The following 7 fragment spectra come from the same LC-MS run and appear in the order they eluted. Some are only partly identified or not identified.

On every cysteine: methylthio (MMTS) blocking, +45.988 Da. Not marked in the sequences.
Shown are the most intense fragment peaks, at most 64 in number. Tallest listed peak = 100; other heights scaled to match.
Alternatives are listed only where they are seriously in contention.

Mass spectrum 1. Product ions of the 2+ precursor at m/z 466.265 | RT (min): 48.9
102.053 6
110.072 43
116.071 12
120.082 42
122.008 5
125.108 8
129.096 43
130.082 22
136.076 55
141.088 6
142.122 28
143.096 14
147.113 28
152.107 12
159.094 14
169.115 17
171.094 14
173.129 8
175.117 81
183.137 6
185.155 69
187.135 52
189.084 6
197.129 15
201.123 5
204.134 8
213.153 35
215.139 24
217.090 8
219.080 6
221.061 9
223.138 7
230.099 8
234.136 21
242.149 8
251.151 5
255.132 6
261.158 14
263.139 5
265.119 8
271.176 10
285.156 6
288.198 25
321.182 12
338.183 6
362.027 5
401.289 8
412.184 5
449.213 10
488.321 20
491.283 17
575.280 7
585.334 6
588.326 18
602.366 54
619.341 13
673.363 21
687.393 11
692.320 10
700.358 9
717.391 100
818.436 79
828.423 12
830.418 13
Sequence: LTDNSLIR, 99%
Modifications: none; Monoisotopic mass: 930.5134 Da; Intensity explained: 34%; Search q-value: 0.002; From protein: Large ribosomal subunit protein uL30 (RPL7, Q5ZJ56)
Peaks accounted for:
175.12 y1
197.13 b2-H2O
215.14 b2
271.18 y2-NH3
288.20 y2
401.29 y3
488.32 y4
585.33 y5-NH3
602.37 y5
700.36 y6-NH3
717.39 y6
818.44 y7

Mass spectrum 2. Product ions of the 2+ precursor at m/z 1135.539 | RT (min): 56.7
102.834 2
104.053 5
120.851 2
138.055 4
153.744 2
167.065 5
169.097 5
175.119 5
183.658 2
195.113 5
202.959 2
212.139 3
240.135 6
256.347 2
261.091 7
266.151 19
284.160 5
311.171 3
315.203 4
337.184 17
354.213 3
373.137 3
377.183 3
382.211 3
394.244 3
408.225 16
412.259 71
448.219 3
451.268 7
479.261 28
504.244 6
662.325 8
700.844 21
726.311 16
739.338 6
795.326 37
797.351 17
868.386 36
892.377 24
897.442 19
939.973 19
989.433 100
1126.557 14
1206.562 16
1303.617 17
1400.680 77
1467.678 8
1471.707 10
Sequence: MEEPPAAAAPPPPN(deam)GAGGAGDPPAK isolated at M+2, 90%
Modifications: deamidation on N14; Monoisotopic mass: 2267.0528 Da; Intensity explained: 64%; From protein: Heterogeneous nuclear ribonucleoprotein M (HNRNPM, A0A8V1AIA0)
Peaks accounted for:
104.05 Imm-M
169.10 internal PA
195.11 internal PP
240.14 internal PAA
261.09 b2
266.15 internal PPA
311.17 internal PAAA
315.20 y3
337.18 internal PPAA
382.21 internal PAAAA
394.24 y4-H2O
408.23 internal PPAAA
412.26 y4
479.26 internal PPAAAA
504.24 internal PPPPN(deam)
700.84 y16^2
726.31 b7
797.35 b8
868.39 b9
897.44 y11
939.97 y22^2
1206.56 y14
1303.62 y15
1400.68 y16
1471.71 y17

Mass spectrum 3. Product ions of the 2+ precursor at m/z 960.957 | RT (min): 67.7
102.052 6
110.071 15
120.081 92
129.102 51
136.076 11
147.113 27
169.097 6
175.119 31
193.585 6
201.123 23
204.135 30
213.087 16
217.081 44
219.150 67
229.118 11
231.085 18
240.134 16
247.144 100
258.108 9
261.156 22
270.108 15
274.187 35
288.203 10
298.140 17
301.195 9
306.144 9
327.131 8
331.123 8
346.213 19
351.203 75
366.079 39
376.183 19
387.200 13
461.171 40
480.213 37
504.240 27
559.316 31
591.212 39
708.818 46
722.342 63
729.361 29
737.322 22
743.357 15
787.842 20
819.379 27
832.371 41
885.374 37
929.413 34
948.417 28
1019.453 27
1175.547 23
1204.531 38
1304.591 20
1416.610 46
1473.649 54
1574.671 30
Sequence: FVVTGPDGGAAESEVQDNK isolated at M+1, 99%
Modifications: none; Monoisotopic mass: 1918.8908 Da; Intensity explained: 53%; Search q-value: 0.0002; From protein: RING-type E3 ubiquitin transferase (TRIM3, A0A8V0X2Y8)
Peaks accounted for:
120.08 Imm-F
129.10 y1-H2O
147.11 y1
201.12 internal VT
213.09 internal PD
217.08 internal ES
219.15 a2
229.12 internal EV
247.14 b2
261.16 y2
270.11 internal GPD
327.13 internal GPDG
346.21 b3
376.18 y3
504.24 y4
708.82 y14^2
737.32 y15^2
787.84 y16^2
819.38 y7
948.42 y8
1019.45 y9
1204.53 y12
1416.61 y14
1473.65 y15
1574.67 y16

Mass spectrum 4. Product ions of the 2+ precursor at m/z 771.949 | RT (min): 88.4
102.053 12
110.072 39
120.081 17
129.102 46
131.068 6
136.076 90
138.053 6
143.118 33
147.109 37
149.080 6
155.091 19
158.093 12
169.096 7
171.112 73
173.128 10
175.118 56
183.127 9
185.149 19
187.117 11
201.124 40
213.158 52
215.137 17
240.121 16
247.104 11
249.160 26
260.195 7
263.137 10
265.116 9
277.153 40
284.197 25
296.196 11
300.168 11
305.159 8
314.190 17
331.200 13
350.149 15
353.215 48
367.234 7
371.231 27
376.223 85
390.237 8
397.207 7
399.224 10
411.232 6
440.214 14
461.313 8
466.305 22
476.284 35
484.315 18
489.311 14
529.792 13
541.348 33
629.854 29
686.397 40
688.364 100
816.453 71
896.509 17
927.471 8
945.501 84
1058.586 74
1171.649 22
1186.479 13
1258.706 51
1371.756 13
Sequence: AVLSLLEKPDTTVR isolated at M+1, 99%
Modifications: none; Monoisotopic mass: 1540.8825 Da; Intensity explained: 53%; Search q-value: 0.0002; From protein: DNA mismatch repair protein (MSH2, A0A8V0Z2L4)
Peaks accounted for:
143.12 a2
158.09 y1-NH3
171.11 b2
173.13 internal LS-CO
175.12 y1
201.12 internal LS
213.16 internal VL
284.20 b3
353.22 b4-H2O
371.23 b4
466.31 b5-H2O
476.28 y4
484.32 b5
529.79 y9^2
629.85 y11^2
686.40 y12^2
688.36 y6
816.45 y7
945.50 y8
1058.59 y9
1258.71 y11

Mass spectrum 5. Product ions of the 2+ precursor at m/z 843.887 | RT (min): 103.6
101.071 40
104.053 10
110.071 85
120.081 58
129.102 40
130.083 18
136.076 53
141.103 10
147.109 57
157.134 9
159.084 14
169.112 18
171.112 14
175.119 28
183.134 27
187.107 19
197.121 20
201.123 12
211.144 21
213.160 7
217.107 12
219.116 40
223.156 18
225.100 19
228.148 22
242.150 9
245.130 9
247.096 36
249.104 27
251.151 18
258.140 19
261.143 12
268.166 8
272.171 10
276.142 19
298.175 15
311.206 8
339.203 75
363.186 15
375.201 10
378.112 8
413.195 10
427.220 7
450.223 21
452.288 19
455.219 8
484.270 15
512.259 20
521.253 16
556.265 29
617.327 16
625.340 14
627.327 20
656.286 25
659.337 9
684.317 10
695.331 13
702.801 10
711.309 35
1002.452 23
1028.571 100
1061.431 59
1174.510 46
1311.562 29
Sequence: VFQHLCDIYASSEK isolated at M+1, 99%
Modifications: only the fixed ones; Monoisotopic mass: 1684.7589 Da; Intensity explained: 42%; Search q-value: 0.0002; From protein: Protein RRP5 homolog (PDCD11, A0A8V0ZNQ3)
Peaks accounted for:
101.07 Imm-Q
110.07 Imm-H
120.08 Imm-F
129.10 y1-H2O
136.08 Imm-Y
258.14 y2-H2O
363.19 y3
375.20 b3
378.11 internal LCD
413.20 internal FQH
450.22 y4
512.26 b4
521.25 y5
625.34 b5
656.29 y11^2
684.32 y6
711.31 y12-H2O^2
1002.45 b8
1061.43 y9
1174.51 y10
1311.56 y11

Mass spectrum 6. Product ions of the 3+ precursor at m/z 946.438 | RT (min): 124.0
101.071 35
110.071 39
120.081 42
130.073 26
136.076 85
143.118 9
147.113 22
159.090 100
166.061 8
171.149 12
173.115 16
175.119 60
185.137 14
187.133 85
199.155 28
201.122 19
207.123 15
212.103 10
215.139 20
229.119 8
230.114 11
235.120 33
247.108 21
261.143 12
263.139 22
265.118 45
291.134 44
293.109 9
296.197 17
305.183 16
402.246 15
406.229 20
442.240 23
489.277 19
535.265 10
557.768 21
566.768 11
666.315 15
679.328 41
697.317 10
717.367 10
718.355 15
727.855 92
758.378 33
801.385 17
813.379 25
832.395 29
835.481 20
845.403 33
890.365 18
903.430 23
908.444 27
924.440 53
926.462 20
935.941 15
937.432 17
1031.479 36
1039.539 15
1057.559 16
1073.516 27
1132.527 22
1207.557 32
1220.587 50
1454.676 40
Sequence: RAVDFQDAQTYADDNSLLFMETSAK isolated at M+1, 50%; alternatively RAVDFQDAQTYADDN(deam)SLLFMETSAK, 45%
From protein: Ras-related protein Rab-5C (RAB5C, Q98932)
Peaks accounted for (best match):
101.07 Imm-Q
120.08 Imm-F
136.08 Imm-Y
147.11 y1
201.12 y2-NH3
305.18 y3
406.23 y4
442.24 b4
535.27 y5
557.77 b10-H2O^2
566.77 b10^2
666.32 y6
717.37 b6
813.38 y7
832.40 b7
903.43 b8
908.44 y8-H2O
926.46 y8
1031.48 b9
1039.54 y9
1132.53 b10

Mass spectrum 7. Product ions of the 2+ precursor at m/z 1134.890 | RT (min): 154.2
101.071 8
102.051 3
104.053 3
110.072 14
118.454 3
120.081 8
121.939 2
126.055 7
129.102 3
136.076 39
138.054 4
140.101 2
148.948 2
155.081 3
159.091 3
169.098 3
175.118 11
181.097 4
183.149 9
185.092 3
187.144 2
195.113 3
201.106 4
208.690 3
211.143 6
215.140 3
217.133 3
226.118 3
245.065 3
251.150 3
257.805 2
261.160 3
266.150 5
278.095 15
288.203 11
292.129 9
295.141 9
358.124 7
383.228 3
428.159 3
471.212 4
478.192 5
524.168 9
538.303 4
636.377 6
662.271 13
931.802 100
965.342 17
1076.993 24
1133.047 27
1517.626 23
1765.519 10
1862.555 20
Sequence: GGYQPPFCEECPGCPSPCGR isolated at M+1, 80%; alternatively other, 20%
Peaks accounted for:
101.07 Imm-Q
120.08 Imm-F
136.08 Imm-Y
155.08 internal PG
175.12 y1
185.09 internal PS
195.11 internal PP
226.12 internal QP
292.13 internal YQ
478.19 y4
662.27 y6
931.80 y16^2
965.34 y9
1765.52 y15

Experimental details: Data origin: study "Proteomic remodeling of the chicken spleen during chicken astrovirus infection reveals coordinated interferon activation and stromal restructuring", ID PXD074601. Source species: Gallus gallus. Digest: trypsin. Instrument = Q Exactive.